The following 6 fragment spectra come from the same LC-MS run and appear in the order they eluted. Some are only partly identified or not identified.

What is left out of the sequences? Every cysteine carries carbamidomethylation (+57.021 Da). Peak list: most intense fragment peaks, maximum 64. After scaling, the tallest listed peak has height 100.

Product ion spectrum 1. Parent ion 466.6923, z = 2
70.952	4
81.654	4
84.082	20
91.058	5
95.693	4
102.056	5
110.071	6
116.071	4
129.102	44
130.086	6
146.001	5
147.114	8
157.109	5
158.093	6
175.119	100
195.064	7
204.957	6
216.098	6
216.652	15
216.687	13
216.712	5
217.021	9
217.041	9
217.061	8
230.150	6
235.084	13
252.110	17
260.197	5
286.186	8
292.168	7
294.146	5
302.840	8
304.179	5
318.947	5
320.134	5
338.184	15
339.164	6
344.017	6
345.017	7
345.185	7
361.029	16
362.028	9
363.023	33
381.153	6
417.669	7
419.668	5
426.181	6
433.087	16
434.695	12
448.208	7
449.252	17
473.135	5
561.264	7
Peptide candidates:
  NHEEEM[+15.9949]K (0.55)
Identified fragments:
mz,ion
84.082,imm. K-17
102.056,imm. E
110.071,imm. H
129.102,y1-18
130.086,y1-17
147.114,y1
230.150,y2-64
235.084,b2-17
252.110,b2
294.146,y2
381.153,b3
434.695,parent-64^2+

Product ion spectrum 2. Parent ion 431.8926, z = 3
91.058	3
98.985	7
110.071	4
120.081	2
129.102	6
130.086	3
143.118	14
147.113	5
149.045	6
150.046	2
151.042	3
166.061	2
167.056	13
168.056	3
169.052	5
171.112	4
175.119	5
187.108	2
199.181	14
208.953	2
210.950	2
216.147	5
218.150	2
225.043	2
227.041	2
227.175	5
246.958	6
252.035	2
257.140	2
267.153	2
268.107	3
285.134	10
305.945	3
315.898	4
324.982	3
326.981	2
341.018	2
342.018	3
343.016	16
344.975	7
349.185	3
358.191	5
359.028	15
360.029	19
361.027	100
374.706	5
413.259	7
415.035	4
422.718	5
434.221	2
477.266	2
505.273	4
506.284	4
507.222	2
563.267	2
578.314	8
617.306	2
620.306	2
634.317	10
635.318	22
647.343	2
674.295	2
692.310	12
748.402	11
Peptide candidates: no confident match

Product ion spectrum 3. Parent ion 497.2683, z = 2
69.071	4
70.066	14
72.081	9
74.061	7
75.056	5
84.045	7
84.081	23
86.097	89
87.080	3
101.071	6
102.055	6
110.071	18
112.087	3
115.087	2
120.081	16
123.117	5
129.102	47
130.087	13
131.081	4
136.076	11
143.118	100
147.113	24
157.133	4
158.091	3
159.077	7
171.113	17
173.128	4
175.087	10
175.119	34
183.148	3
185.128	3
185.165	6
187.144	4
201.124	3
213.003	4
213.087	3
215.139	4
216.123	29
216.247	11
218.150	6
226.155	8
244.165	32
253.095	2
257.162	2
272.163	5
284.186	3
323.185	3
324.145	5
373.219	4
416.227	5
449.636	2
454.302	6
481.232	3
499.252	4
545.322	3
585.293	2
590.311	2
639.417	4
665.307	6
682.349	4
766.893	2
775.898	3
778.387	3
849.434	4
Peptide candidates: no confident match

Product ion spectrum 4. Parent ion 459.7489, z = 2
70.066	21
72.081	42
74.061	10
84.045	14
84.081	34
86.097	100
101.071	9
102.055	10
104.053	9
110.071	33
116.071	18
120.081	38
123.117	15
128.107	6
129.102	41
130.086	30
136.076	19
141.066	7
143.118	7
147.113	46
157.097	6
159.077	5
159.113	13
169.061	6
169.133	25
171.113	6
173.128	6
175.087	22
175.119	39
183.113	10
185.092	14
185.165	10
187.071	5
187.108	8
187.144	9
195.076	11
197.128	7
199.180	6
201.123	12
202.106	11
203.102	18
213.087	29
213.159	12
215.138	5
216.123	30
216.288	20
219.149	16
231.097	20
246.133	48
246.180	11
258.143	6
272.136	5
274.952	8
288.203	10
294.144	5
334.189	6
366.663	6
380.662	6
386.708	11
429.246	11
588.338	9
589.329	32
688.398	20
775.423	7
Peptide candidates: unidentified

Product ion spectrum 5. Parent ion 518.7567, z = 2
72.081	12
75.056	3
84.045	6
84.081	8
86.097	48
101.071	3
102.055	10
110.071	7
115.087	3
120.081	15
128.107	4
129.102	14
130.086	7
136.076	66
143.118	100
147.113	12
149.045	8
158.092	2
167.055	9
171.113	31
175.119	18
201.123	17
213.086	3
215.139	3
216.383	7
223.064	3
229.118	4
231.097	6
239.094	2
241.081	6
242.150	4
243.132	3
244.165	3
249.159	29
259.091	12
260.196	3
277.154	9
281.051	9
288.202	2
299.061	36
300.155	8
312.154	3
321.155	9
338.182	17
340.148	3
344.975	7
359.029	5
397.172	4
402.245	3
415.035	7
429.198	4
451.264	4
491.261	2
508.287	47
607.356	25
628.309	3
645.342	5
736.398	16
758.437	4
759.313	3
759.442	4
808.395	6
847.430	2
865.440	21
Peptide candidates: no reliable match

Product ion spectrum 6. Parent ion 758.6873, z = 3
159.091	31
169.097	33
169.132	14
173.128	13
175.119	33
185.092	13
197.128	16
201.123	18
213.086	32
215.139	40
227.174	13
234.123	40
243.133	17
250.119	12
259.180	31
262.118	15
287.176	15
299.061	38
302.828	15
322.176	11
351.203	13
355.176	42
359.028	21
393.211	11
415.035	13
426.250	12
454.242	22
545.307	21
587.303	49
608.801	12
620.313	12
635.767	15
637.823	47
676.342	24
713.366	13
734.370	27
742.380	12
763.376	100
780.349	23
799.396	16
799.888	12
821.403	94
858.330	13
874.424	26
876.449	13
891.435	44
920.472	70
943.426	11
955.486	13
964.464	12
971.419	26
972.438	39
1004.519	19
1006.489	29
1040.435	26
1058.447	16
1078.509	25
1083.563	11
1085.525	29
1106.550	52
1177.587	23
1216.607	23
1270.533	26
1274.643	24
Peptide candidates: none found
Several fragments fit a peptide of similar m/z: ELPAWVSFPDVEK (2+), giving b2 243.133, y5 587.303, y6 734.370, y7 821.403, y8 920.472, y9 1106.550, y10 1177.587, y11 1274.643

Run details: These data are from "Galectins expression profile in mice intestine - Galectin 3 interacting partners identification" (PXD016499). Sample: Mus musculus. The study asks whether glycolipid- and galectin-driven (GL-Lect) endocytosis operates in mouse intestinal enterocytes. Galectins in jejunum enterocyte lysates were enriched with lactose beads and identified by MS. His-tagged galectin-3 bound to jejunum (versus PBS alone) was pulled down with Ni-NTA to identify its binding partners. Experimental condition: strain: C57BL/6; material: jejunum enterocytes. Protease: trypsin. Fragmentation | HCD.